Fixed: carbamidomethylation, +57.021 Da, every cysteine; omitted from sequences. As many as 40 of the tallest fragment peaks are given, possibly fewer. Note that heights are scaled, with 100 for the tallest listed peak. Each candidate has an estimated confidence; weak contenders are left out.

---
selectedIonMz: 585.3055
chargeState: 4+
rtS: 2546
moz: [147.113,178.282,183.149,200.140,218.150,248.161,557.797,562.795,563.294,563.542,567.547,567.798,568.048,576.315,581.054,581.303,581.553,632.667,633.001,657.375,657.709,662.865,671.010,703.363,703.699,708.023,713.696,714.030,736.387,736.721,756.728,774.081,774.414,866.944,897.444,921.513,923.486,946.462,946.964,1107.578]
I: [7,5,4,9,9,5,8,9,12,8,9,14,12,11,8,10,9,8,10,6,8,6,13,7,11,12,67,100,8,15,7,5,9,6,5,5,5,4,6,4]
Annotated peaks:
mz,ion
147.11,y1
200.14,b2
248.16,y2
567.55,y18(4+)
567.80,y18(4+) 13C
568.05,y18(4+) 13C2
581.05,parent-NH3(4+)
581.30,parent-NH3(4+) 13C
581.55,parent-NH3(4+) 13C2
632.67,y15(3+)
633.00,y15(3+) 13C
671.01,y16(3+)
713.70,y17(3+)
714.03,y17(3+) 13C
866.94,b14(2+)
923.49,b15(2+)
Interpretation: AKQDMARLLREYQELMNTK (90%)
Modified residues: none
Formula: C99H168N30O31S2
Theoretical neutral mass: 2337.1933 Da
Share of listed intensity explained: 61%
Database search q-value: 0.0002
Order taken from the database: M5-E14, M16-N17

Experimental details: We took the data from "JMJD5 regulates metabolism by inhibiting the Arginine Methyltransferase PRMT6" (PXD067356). Species listed for the study: Homo sapiens and Mus musculus. Sample conditions: genotype: JMJD5 catalytically dead mutant. Digestion of the proteins employed trypsin. The peptide ions were fragmented by HCD; the mass spectrometer was Orbitrap Fusion Lumos.